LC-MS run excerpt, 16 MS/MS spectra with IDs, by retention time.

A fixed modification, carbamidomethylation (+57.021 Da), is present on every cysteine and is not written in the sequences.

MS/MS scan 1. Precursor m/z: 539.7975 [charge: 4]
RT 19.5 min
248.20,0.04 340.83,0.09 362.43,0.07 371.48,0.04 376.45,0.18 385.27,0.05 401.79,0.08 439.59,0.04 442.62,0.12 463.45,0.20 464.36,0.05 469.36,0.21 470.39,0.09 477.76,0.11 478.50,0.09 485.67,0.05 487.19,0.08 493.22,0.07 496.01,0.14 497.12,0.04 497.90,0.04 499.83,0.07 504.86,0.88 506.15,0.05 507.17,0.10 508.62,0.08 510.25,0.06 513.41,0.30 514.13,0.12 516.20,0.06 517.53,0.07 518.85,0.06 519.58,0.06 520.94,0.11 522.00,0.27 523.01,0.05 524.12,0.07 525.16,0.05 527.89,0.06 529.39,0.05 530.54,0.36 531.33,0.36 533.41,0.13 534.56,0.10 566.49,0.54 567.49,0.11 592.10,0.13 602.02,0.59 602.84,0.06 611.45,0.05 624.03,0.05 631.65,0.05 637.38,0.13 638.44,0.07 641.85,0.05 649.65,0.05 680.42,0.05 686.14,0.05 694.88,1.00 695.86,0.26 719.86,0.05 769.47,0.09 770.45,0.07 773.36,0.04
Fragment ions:
248.20,y2
566.49,y11(2+)
602.02,y12(2+)
463.45,y14(3+)
487.19,y15(3+)
773.36,y16(2+)
611.45,b6
769.47,b8
477.76,b10(2+)
513.41,b11(2+)
680.42,b7-18
637.38,y13(2+) or b20(3+)
Candidates:
1. KAAILNSANAAAANTTAKPETK | very strong, 99%
PTMs: none; Molecular formula: C91H158N28O32; Precursor neutral mass: 2155.161 Da

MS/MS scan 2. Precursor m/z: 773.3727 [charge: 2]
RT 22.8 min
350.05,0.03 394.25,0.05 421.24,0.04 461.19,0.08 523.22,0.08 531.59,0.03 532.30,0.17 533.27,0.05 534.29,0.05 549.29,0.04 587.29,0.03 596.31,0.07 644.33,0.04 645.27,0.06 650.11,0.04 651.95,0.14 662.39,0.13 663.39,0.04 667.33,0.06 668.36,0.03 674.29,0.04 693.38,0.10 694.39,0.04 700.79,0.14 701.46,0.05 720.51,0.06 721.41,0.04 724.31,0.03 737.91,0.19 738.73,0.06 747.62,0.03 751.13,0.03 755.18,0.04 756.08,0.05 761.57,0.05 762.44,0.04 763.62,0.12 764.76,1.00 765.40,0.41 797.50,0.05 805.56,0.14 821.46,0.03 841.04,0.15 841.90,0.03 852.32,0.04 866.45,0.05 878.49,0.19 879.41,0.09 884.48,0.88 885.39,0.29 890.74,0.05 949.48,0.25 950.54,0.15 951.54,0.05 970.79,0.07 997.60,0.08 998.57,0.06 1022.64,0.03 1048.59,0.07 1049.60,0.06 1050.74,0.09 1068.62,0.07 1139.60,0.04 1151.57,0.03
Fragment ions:
674.29,y5
884.48,y7
997.60,y8
1068.62,y9
1139.60,y10
651.95,y11(2+)
549.29,b5
662.39,b6
866.45,y7-18
1050.74,y9-18
461.19,b4-17
532.30,b5-17
644.33,b6-18
645.27,b6-17
1151.57,b10-18
764.76,prec-18(2+)
533.27,b5-17 13C
663.39,b6 13C
885.39,y7 13C
998.57,y8 13C
Candidates:
1. QDYAAIPICHETK | very strong, 99%
PTMs: only the fixed ones; Molecular formula: C67H104N18O22S; Precursor neutral mass: 1544.731 Da

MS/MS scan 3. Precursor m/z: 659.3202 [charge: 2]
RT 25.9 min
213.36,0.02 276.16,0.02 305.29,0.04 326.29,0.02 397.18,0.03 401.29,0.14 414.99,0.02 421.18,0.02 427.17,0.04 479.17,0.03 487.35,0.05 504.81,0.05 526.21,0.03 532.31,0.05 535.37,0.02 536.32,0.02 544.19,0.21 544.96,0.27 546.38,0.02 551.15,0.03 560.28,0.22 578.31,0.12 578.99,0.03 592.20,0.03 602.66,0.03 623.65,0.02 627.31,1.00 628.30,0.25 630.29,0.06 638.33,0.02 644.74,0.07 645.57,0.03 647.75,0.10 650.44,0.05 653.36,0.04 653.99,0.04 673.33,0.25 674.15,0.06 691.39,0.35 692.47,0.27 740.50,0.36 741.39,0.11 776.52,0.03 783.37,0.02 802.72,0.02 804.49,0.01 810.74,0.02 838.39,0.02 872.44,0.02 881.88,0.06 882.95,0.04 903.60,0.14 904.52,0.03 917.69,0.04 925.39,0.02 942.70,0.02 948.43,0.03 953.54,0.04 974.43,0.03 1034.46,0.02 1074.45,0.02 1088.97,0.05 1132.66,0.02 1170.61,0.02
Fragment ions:
401.29,y3
627.31,y5
740.50,y6
903.60,y7
578.31,b5
691.39,b6
1170.61,y10-18
397.18,b4-18
560.28,b5-18
673.33,b6-18
650.44,prec-18(2+)
628.30,y5 13C
674.15,b6-18 13C
741.39,y6 13C
904.52,y7 13C
Candidates:
1. EVDAYIPEPER | very strong, 99%
PTMs: none; Molecular formula: C58H88N14O21; Precursor neutral mass: 1316.626 Da

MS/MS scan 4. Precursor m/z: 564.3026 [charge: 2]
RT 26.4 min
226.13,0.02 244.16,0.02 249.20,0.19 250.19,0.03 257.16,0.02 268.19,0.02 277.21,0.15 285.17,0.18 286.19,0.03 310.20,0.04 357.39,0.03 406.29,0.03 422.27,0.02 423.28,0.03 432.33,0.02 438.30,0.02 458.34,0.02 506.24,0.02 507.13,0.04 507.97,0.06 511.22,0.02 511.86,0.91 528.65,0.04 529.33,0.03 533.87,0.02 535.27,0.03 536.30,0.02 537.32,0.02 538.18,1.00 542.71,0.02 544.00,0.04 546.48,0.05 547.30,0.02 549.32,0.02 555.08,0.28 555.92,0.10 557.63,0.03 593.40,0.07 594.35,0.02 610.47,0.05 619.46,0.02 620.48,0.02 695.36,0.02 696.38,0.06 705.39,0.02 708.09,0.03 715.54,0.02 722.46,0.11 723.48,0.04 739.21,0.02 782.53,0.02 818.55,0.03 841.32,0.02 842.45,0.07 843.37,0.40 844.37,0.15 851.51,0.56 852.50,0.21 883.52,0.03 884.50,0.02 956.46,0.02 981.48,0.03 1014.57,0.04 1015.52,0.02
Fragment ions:
310.20,y2
423.28,y3
593.40,y5
722.46,y6
851.51,y7
1014.57,y8
507.97,y8(2+)
277.21,b2
535.27,b4
818.55,b7
981.48,b8
249.20,a2
555.08,prec-18(2+)
594.35,y5 13C
723.48,y6 13C
852.50,y7 13C
1015.52,y8 13C
Candidates:
1. LYEEGLIYK | very strong, 99%
PTMs: none; Molecular formula: C54H82N10O16; Precursor neutral mass: 1126.591 Da

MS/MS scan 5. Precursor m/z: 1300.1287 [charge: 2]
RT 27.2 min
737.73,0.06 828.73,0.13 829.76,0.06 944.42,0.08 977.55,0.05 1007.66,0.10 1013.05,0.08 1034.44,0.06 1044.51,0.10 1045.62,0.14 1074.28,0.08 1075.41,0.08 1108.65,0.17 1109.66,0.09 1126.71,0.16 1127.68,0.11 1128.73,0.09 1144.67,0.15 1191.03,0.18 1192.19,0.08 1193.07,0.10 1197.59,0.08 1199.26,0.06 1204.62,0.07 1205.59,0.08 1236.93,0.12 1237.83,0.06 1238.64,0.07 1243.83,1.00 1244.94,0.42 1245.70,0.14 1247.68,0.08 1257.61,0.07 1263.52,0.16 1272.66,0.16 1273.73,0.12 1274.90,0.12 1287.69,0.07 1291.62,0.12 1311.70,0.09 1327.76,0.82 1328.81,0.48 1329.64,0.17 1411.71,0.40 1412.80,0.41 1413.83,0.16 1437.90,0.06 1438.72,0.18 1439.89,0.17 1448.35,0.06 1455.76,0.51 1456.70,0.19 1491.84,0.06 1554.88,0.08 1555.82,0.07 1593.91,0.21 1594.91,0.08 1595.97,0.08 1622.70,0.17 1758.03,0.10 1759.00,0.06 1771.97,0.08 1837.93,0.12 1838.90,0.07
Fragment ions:
1044.51,y10
1327.76,y13
1455.76,y14
1554.88,y15
944.42,b9
1045.62,b10
1144.67,b11
1272.66,b12
1555.82,b15
1771.97,b17
1437.90,y14-18
1438.72,y14-17
1126.71,b11-18
828.73,y16(2+) or y8
1273.73,b12 13C
1328.81,y13 13C
1439.89,y14-17 13C
1456.70,y14 13C
Candidates:
1. EGNEITAQTTVQPGETDGNLIAANR | strong, 90%
PTMs: none; Molecular formula: C106H175N33O43; Precursor neutral mass: 2598.243 Da

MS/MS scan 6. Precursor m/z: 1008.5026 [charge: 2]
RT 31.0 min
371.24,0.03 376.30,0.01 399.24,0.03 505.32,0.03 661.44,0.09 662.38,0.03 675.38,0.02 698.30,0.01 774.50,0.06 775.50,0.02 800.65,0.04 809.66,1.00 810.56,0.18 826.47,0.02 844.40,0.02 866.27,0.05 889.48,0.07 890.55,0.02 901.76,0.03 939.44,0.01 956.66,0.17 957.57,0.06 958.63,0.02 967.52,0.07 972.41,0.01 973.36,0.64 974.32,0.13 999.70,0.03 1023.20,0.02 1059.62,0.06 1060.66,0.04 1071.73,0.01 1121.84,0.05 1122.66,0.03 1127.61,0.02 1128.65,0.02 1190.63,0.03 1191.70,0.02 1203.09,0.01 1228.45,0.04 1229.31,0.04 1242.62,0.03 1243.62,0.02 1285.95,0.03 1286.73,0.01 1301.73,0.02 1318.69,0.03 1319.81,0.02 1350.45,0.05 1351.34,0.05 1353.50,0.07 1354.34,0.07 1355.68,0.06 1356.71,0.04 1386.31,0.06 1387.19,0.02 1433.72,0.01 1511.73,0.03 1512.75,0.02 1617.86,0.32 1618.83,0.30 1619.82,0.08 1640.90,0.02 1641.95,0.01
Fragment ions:
376.30,y3
505.32,y4
661.44,y6
774.50,y7
889.48,y8
1059.62,y10
1190.63,y11
1318.69,y12
1617.86,y15
809.66,y15(2+)
399.24,b4
826.47,b8
1127.61,b11
1242.62,b12
1355.68,b13
1511.73,b15
1640.90,b16
939.44,b9-18
371.24,a4
999.70,prec-18(2+)
662.38,y6 13C
775.50,y7 13C
890.55,y8 13C
1060.66,y10 13C
1128.65,b11 13C
1191.70,y11 13C
1243.62,b12 13C
1319.81,y12 13C
1356.71,b13 13C
1512.75,b15 13C
1618.83,y15 13C
1641.95,b16 13C
Candidates:
1. VDAIPSDQMGLDIGVETQK | very strong, 99%
PTMs: none; Molecular formula: C85H142N22O32S; Precursor neutral mass: 2014.991 Da

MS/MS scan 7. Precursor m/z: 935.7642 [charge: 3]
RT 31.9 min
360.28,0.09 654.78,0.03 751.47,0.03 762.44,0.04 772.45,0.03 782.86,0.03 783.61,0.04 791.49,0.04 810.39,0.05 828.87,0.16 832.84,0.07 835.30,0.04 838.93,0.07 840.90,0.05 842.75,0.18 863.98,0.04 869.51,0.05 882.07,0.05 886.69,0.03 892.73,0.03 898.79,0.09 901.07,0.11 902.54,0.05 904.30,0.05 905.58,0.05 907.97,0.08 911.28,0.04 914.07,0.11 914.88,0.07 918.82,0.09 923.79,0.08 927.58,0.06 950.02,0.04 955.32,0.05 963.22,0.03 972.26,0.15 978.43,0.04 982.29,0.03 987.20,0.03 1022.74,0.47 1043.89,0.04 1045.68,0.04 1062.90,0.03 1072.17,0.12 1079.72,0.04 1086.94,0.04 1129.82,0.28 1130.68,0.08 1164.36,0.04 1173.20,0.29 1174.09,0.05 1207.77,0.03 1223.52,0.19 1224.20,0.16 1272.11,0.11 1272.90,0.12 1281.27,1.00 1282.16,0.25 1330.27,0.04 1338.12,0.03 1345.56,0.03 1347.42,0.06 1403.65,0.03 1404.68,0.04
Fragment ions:
791.49,y14(2+)
840.90,y15(2+)
972.26,y17(2+)
1022.74,y18(2+)
1072.17,y19(2+)
1129.82,y20(2+)
1173.20,y21(2+)
1223.52,y22(2+)
1281.27,y23(2+)
762.44,b7
978.43,b9
1330.27,b24(2+)
1272.11,y23-18(2+)
360.28,b3 or y6(2+)
Candidates:
1. LMDTSDVTDFVNNSAYDTPDLDKTK | very strong, 99%
PTMs: none; Molecular formula: C119H185N29O47S; Precursor neutral mass: 2804.271 Da

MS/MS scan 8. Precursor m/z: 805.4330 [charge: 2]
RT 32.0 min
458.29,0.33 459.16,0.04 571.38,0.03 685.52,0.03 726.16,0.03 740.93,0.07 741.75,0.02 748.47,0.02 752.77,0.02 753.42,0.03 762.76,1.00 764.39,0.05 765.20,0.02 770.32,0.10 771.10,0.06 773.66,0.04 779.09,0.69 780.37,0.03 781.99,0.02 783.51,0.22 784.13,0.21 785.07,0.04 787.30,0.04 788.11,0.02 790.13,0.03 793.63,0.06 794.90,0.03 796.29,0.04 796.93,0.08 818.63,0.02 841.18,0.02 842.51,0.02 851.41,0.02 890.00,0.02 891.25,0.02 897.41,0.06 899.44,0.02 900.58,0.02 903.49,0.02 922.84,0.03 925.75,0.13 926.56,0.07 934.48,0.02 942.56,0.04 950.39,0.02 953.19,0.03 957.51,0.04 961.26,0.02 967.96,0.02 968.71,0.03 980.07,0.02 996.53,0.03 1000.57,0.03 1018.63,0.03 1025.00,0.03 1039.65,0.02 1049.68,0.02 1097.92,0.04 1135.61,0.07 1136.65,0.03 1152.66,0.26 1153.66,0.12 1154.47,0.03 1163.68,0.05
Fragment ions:
458.29,y4
571.38,y5
685.52,y6
1000.57,y9
1163.68,y10
1039.65,b9
1152.66,b10
1135.61,b10-17
459.16,y4 13C
1136.65,b10-17 13C
1153.66,b10 13C
Candidates:
1. GIYIYTDVNIPVSR | very strong, 99%
PTMs: none; Molecular formula: C74H116N18O22; Precursor neutral mass: 1608.851 Da

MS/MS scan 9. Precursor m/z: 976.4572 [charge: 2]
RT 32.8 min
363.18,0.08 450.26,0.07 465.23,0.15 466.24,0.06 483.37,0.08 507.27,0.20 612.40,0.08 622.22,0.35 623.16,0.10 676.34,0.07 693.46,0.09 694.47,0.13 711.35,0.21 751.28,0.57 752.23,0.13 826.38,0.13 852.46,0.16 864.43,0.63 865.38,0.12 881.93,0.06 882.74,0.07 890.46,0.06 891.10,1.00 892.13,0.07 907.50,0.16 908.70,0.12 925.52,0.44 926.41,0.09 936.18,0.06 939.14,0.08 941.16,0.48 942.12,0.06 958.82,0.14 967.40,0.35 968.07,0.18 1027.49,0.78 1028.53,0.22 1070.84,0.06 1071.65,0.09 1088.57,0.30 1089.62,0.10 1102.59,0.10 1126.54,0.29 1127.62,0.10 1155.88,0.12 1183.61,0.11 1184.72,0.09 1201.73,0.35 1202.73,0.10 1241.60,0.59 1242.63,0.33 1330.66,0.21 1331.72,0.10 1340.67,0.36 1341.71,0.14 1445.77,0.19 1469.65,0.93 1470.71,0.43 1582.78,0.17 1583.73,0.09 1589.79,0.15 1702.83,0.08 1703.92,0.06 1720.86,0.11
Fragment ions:
363.18,y3
450.26,y4
507.27,y5
622.22,y6
751.28,y7
864.43,y8
1027.49,y9
1126.54,y10
1241.60,y11
1340.67,y12
1469.65,y13
1582.78,y14
891.10,y16(2+)
483.37,b5
612.40,b6
711.35,b7
826.38,b8
925.52,b9
1088.57,b10
1201.73,b11
1330.66,b12
1445.77,b13
1589.79,b15
1720.86,b16
881.93,y16-18(2+)
939.14,y17-18(2+)
465.23,b5-18
693.46,b7-18
694.47,b7-17
907.50,b9-18
1183.61,b11-18
1702.83,b16-18
967.40,prec-18(2+)
623.16,y6 13C
752.23,y7 13C
865.38,y8 13C
926.41,b9 13C
1028.53,y9 13C
1089.62,b10 13C
1127.62,y10 13C
1184.72,b11-18 13C
1202.73,b11 13C
1242.63,y11 13C
1331.72,b12 13C
1341.71,y12 13C
1470.71,y13 13C
1583.73,y14 13C
Candidates:
1. GNPTIEVDVYLEDGSMGR | very strong, 99%
PTMs: none; Molecular formula: C82H130N22O31S; Precursor neutral mass: 1950.900 Da

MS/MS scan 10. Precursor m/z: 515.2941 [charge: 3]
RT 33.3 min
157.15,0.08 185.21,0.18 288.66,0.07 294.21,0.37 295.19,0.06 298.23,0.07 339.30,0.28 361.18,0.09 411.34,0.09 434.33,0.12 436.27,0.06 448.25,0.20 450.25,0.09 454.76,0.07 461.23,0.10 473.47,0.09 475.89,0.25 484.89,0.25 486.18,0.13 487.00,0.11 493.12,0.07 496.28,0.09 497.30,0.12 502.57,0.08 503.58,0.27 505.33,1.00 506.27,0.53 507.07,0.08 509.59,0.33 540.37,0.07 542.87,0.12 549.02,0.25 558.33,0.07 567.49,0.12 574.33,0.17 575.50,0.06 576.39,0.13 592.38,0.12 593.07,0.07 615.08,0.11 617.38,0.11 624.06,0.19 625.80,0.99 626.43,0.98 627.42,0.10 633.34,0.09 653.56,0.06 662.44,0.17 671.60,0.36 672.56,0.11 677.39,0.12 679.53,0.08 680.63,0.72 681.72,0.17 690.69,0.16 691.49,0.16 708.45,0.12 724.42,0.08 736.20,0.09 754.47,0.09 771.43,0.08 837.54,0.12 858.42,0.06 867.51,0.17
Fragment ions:
361.18,y3
448.25,y4
505.33,y5
576.39,y6
288.66,y6(2+)
677.39,y7
339.30,y7(2+)
567.49,y11(2+)
624.06,y12(2+)
680.63,y13(2+)
185.21,b2
298.23,b3
411.34,b4
540.37,b5
754.47,b7
867.51,b8
434.33,b8(2+)
484.89,b9(2+)
549.02,b11(2+)
592.38,b12(2+)
436.27,y9-18(2+)
671.60,y13-18(2+)
475.89,b9-18(2+)
509.59,prec-18(3+)
Candidates:
1. AIIIEDVITAGSSVR | very strong, 99%
PTMs: none; Molecular formula: C67H118N18O23; Precursor neutral mass: 1542.860 Da

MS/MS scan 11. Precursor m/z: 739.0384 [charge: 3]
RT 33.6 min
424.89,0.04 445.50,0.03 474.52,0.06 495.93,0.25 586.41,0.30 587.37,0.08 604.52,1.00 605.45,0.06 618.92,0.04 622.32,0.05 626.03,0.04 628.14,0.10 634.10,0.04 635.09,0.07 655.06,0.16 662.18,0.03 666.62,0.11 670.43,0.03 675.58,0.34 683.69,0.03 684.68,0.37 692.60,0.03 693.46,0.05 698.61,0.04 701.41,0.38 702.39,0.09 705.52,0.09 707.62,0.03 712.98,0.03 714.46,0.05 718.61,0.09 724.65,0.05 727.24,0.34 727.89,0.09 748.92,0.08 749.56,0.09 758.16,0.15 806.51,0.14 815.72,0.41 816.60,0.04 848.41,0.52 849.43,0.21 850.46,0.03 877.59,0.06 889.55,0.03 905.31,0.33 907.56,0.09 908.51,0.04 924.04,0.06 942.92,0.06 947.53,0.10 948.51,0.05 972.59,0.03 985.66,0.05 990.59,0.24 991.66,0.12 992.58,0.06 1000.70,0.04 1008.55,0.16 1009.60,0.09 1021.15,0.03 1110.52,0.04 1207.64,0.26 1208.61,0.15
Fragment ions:
586.41,y5
701.41,y6
848.41,y7
424.89,y7(2+)
947.53,y8
1110.52,y9
1207.64,y10
604.52,y10(2+)
655.06,y11(2+)
705.52,y12(2+)
693.46,b6
806.51,b7
907.56,b8
1008.55,b9
635.09,b11(2+)
684.68,b12(2+)
758.16,b13(2+)
815.72,b14(2+)
985.66,b17(2+)
1021.15,b18(2+)
889.55,b8-18
990.59,b9-18
495.93,b9-18(2+)
675.58,b12-18(2+)
587.37,y5 13C
702.39,y6 13C
849.43,y7 13C
908.51,b8 13C
948.51,y8 13C
991.66,b9-18 13C
1009.60,b9 13C
1208.61,y10 13C
Candidates:
1. AHELELLTTPYVFDPDQAR | very strong, 99%
PTMs: none; Molecular formula: C100H151N25O32; Precursor neutral mass: 2214.093 Da

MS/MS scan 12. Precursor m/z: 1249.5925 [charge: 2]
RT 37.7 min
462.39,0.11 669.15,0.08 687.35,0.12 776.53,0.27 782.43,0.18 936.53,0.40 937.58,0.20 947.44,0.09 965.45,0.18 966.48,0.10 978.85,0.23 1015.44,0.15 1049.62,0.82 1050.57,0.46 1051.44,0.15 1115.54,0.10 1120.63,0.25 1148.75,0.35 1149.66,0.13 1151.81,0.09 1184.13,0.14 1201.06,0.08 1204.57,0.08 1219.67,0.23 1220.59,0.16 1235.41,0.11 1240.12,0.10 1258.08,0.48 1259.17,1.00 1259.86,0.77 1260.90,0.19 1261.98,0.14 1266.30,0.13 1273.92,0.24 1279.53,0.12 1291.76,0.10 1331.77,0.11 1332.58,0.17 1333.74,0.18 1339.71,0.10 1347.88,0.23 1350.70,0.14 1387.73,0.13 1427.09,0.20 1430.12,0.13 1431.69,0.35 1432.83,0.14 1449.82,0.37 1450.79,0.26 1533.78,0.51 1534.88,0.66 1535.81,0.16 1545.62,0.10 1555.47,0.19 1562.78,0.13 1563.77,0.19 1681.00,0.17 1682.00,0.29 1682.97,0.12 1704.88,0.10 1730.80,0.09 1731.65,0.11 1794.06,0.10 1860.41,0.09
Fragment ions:
462.39,y4
776.53,y8
936.53,y9
1049.62,y10
1148.75,y11
1219.67,y12
1347.88,y13
1533.78,y15
1681.00,y16
1794.06,y17
1120.63,y21(2+)
965.45,b8
1279.53,b11
1350.70,b12
1449.82,b13
1562.78,b14
687.35,b6-18
947.44,b8-18
1332.58,b12-18
1333.74,b12-17
1431.69,b13-18
1704.88,b15-18
966.48,b8 13C
1050.57,y10 13C
1149.66,y11 13C
1220.59,y12 13C
1432.83,b13-18 13C
1450.79,b13 13C
Candidates:
1. EETETDLFGEQAVLCGGVTALMK | very strong, 99%
PTMs: only the fixed ones; Molecular formula: C106H172N26O39S2; Precursor neutral mass: 2497.170 Da

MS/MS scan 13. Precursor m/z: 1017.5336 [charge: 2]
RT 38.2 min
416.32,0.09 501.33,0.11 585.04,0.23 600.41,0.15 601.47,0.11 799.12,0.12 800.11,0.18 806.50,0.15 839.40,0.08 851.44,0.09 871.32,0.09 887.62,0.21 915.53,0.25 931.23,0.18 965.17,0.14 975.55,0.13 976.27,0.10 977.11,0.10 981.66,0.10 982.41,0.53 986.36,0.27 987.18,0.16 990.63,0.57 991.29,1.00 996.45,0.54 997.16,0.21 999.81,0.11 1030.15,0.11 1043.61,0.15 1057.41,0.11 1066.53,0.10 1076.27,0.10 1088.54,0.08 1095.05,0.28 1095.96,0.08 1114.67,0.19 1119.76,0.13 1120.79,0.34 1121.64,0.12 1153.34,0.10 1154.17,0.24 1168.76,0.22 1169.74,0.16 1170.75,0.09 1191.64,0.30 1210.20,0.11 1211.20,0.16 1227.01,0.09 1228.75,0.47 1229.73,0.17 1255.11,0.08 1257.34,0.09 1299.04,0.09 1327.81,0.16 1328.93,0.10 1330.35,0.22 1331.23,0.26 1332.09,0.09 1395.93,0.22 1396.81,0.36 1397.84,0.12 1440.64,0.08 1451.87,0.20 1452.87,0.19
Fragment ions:
416.32,y4
915.53,y9
1043.61,y10
1114.67,y11
1228.75,y12
1327.81,y13
1440.64,y14
887.62,y17(2+)
806.50,b7
991.29,b9
1119.76,b10
1229.73,y12 13C
1328.93,y13 13C
Candidates:
1. LFGEFLVNAQGEDVVAGIR | strong, 90%
PTMs: none; Molecular formula: C92H144N24O28; Precursor neutral mass: 2033.053 Da

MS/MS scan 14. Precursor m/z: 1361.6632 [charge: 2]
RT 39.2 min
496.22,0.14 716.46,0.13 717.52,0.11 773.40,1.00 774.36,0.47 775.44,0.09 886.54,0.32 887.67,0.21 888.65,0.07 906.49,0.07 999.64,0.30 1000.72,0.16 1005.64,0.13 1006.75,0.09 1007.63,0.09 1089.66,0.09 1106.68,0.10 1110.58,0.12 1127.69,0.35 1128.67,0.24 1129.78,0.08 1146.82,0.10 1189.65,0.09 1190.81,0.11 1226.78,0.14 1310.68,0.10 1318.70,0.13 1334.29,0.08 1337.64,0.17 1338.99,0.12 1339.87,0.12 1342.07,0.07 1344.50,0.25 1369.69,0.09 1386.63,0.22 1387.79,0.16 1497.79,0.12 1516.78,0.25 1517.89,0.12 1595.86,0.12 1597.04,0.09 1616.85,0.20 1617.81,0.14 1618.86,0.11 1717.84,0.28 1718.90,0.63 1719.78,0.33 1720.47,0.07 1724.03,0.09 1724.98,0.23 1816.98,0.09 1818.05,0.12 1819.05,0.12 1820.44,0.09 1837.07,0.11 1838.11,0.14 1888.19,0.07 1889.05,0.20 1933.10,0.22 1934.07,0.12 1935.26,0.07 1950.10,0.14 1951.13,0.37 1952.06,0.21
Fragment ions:
496.22,y4
716.46,y6
773.40,y7
886.54,y8
999.64,y9
1127.69,y10
1226.78,y11
1386.63,y12
1616.85,y14
1717.84,y15
1816.98,y16
1888.19,y17
906.49,b9
1005.64,b10
1106.68,b11
1595.86,b15
1837.07,b17
1950.10,b18
1110.58,y10-17
1369.69,y12-17
1497.79,y13-18
1189.65,b12-18
1318.70,b13-18
1933.10,b18-17
774.36,y7 13C
887.67,y8 13C
1000.72,y9 13C
1006.75,b10 13C
1128.67,y10 13C
1387.79,y12 13C
1597.04,b15 13C
1617.81,y14 13C
1818.05,y16 13C
1838.11,b17 13C
1934.07,b18-17 13C
Candidates:
1. LFAAETAMAVTTECVQLLGGYGYTR | very strong, 99%
PTMs: only the fixed ones; Molecular formula: C120H188N30O38S2; Precursor neutral mass: 2721.312 Da

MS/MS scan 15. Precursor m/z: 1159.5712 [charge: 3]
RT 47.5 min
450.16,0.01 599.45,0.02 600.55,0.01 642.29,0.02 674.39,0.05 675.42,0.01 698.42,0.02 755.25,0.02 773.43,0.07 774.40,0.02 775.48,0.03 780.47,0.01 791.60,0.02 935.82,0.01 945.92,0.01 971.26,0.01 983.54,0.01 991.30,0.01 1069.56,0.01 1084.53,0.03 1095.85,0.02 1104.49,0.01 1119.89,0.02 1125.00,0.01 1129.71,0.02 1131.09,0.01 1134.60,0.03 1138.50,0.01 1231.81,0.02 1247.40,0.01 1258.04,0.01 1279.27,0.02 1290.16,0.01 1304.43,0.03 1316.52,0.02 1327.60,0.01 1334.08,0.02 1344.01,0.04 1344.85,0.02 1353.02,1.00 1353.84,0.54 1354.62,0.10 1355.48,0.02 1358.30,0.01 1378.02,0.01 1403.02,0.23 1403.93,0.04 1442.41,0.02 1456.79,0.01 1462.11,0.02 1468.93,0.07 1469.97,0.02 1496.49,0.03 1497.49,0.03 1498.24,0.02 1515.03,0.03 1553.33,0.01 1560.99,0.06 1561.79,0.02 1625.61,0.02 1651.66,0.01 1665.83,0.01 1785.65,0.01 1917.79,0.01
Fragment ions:
1304.43,y25(2+)
1353.02,y26(2+)
1496.49,y29(2+)
1560.99,y30(2+)
1625.61,y31(2+)
674.39,b7
755.25,b8-18
675.42,b7 13C
Candidates:
1. AGVEEGMVPGGGSAFIETLDKVDALIETLEGDEK | strong, 90%
PTMs: none; Molecular formula: C150H242N36O56S; Precursor neutral mass: 3475.692 Da

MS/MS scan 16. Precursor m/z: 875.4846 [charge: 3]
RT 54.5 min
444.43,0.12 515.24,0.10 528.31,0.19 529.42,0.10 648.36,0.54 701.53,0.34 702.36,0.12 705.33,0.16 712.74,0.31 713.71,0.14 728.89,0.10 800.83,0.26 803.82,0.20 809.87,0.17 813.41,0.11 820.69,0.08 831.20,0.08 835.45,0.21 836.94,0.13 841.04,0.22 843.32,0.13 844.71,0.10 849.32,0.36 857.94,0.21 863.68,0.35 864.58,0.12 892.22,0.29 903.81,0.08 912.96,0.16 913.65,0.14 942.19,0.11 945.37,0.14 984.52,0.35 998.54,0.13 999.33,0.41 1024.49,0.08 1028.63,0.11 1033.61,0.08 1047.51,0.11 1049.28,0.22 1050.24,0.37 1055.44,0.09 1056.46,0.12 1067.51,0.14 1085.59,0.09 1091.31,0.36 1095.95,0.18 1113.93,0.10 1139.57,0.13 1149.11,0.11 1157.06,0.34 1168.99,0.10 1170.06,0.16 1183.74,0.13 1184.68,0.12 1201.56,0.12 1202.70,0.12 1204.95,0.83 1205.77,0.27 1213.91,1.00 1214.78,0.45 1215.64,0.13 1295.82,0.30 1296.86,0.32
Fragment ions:
444.43,y4
701.53,y6
913.65,y8
1028.63,y9
1295.82,y12
648.36,y12(2+)
712.74,y13(2+)
841.04,y16(2+)
998.54,y19(2+)
1049.28,y20(2+)
1157.06,y22(2+)
1213.91,y23(2+)
528.31,b5
1201.56,b12
912.96,b18(2+)
1091.31,b21(2+)
984.52,b10-17
515.24,y5 or y9(2+)
1085.59,y10 or b11-17
702.36,y6 13C
Candidates:
1. VVNSQTDVTGTVKPLGDLVWAGVLR | very strong, 99%
PTMs: none; Molecular formula: C117H194N32O36; Precursor neutral mass: 2623.432 Da

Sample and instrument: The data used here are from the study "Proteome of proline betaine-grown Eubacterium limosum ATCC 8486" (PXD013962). Sample source (organism): Eubacterium limosum. The sample: strain: ATCC 8486; material: cells; medium: defined medium with 50 mM proline betaine; treatment: growth substrate proline betaine. Protease for the digest: trypsin. Acquired on Orbitrap Fusion. Fragments were measured at unit resolution, so match them within 0.5 m/z.